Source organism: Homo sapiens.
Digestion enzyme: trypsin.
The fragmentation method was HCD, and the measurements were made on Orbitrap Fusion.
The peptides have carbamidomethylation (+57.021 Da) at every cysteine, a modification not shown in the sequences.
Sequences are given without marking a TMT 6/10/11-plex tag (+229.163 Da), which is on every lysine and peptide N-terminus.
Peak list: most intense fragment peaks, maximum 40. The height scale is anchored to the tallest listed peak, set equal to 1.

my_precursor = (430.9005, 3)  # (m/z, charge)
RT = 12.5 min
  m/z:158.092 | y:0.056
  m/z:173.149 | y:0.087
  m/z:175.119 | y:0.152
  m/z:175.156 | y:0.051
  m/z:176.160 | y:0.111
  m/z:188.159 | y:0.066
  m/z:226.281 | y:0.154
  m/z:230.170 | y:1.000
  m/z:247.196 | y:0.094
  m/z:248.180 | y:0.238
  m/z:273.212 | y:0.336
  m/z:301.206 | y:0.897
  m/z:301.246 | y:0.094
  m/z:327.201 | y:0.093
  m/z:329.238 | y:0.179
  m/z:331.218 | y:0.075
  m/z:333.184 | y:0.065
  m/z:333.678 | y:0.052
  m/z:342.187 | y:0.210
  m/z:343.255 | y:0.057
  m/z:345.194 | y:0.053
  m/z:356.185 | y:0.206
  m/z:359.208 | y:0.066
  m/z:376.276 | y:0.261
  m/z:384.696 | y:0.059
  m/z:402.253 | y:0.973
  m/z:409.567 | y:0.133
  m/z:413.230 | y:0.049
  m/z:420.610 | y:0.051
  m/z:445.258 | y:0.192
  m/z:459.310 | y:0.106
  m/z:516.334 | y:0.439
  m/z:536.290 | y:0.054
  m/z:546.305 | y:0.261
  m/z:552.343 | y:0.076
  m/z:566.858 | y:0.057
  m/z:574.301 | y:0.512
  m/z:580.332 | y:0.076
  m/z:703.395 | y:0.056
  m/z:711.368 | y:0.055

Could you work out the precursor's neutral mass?
First m/z − 1.00728, then × 3: 1289.680 Da.

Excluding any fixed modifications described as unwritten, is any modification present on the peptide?
Yes, namely oxidation on M6.

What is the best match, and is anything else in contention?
{"TNEHGM[+15.9949]K": "99%"}

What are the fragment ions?
230.170 tag ion; 331.218 b1; 356.185 b4^2; 376.276 y1; 384.696 b5^2; 409.567 p-CH4SO^3; 445.258 b2; 459.310 y2-CH4SO; 516.334 y3-CH4SO; 546.305 a3; 574.301 b3; 580.332 y3; 711.368 b4